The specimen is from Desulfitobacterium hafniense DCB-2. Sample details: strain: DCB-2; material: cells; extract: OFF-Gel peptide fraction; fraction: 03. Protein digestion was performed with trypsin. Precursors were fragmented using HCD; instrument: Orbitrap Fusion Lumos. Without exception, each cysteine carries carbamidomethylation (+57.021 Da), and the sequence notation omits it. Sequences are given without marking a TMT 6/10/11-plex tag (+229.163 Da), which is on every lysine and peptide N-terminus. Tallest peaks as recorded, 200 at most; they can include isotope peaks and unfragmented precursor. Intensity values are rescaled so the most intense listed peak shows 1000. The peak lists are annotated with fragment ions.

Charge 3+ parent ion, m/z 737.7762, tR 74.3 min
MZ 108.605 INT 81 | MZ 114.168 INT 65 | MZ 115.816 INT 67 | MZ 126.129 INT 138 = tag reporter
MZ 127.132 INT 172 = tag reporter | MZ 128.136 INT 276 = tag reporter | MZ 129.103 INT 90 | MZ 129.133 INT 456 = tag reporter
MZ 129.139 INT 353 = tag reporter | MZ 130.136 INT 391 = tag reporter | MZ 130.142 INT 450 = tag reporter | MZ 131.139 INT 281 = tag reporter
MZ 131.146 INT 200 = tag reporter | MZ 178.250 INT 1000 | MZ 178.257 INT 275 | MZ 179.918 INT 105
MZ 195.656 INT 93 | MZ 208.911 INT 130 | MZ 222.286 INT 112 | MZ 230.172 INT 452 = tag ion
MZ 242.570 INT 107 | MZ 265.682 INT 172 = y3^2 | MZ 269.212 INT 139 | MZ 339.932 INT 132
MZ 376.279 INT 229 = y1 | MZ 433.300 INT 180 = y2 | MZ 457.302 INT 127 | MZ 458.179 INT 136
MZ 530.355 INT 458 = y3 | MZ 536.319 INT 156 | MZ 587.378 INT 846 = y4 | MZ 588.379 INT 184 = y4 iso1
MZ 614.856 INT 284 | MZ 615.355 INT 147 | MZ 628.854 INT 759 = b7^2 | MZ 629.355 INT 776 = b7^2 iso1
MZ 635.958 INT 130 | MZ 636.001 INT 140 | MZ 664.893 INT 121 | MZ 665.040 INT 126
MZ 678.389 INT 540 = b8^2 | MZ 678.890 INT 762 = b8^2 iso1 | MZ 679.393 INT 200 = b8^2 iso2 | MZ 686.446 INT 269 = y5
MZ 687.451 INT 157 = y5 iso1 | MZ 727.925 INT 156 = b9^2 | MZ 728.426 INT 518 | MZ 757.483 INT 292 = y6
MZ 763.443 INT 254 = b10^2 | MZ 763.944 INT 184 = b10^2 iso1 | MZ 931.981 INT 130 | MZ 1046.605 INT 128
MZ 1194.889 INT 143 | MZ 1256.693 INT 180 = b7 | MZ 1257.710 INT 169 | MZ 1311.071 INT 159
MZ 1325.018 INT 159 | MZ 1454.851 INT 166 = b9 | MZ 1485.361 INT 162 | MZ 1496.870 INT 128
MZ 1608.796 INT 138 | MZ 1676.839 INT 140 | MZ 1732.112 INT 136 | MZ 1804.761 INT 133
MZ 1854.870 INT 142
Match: EKPQEGEVVAVGPGK (confidence 99%)
Modified residues: only the fixed ones
Theoretical neutral mass: 2210.2879 Da
Precursor mass error: +8.5 ppm
Intensity explained: 62%
Backbone bonds with an ion: 8 of 14
From protein: Co-chaperonin GroES (groES, B8FNT6)